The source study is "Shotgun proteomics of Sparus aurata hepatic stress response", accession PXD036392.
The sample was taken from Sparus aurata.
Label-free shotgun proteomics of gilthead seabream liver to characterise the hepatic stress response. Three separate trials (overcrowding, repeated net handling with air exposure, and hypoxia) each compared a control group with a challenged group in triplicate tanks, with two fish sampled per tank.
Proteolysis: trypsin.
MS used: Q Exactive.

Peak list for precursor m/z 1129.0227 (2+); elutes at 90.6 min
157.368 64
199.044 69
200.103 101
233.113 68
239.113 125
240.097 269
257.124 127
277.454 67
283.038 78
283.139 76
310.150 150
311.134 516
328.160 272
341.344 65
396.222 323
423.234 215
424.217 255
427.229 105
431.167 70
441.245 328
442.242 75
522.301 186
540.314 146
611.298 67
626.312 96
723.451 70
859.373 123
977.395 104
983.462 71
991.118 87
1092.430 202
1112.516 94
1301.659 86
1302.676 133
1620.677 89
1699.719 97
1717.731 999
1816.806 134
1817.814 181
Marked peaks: 1717.73 [y15]; 311.13 [b3-NH3]; 441.25 [b4]; 328.16 [b3]; 240.10 [b2-NH3]; 424.22 [b4-NH3]; 423.23 [b4-H2O]; 522.30 [b5-H2O]; 1817.81 [y16 13C]; 310.15 [b3-H2O]; 540.31 [b5]; 1816.81 [y16]; 257.12 [b2]; 239.11 [b2-H2O]; 859.37 [y15++]; 200.10 [internal-QA]; 1699.72 [y15-H2O]; 626.31 [y6]; 1112.52 [y10]; 1620.68 [y14]; 283.14 [internal-PGQ]; 983.46 [y9]
Sequence: QQAIVPGQC[Carbamidomethyl]YELEDGTSSFK (confidence 0.90)
Modifications: carbamidomethylation on C9
Intensity explained: 73%
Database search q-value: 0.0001
Taxon: Sparus aurata